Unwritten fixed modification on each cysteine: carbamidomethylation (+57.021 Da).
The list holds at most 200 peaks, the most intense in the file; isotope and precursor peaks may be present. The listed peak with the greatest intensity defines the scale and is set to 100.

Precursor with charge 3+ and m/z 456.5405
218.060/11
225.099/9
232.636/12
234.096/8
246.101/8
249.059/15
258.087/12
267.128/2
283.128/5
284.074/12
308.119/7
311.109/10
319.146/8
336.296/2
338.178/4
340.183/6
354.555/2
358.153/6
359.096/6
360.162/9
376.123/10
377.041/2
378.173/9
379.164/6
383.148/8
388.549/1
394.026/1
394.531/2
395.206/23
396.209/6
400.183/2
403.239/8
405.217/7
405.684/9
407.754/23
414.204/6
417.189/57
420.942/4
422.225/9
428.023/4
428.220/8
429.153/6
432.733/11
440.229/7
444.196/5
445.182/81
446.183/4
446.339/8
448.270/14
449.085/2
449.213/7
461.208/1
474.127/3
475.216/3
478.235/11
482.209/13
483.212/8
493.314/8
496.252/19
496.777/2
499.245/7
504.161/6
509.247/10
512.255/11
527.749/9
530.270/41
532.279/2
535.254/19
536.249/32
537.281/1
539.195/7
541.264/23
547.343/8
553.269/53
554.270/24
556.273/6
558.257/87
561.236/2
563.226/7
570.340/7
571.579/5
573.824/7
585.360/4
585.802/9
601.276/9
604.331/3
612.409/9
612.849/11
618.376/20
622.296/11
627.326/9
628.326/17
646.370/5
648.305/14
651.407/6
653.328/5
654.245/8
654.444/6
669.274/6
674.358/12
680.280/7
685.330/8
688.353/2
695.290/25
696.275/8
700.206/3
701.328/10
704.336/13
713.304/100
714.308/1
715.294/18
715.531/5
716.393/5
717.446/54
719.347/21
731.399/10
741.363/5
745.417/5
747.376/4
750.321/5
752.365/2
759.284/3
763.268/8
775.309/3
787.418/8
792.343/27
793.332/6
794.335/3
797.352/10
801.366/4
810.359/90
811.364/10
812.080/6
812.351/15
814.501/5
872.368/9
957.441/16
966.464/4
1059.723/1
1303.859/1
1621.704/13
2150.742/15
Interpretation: HSGYLPCGTGYR [99%]
Precursor error: -6.7 ppm
Intensity explained: 47%
Bond coverage: 8 of 11
Source protein: Putative keratin-associated protein (A0A8K1W198)
Residues: 391-402
Observed mass: 1366.600 Da
Residues the ladder does not order: H1-S2, G3-Y4, Y11-R12
Matched peaks: CG internal = 218.06; b2 = 225.10; y2 = 338.18; y3-NH3 = 378.17; GTGY internal = 379.16; y3 = 395.21; y3 M+1 = 396.21; y7++ = 405.68; a4 = 417.19; b4 = 445.18; b4 M+1 = 446.18; y4-H2O = 478.24; y4 = 496.25; a5 = 530.27; y5-H2O = 535.25; y5-NH3 = 536.25; y5 = 553.27; y5 M+1 = 554.27; b5 = 558.26; y6-H2O = 695.29; y6-NH3 = 696.28; y6 = 713.30; y6 M+1 = 714.31; y7-H2O = 792.34; y7-NH3 = 793.33; y7-NH3 M+1 = 794.34; b7-H2O = 797.35; y7 = 810.36; y7 M+1 = 811.36; b8 = 872.37

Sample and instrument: Cleavage enzyme: trypsin. Tandem mass spectra were obtained on timsTOF Pro.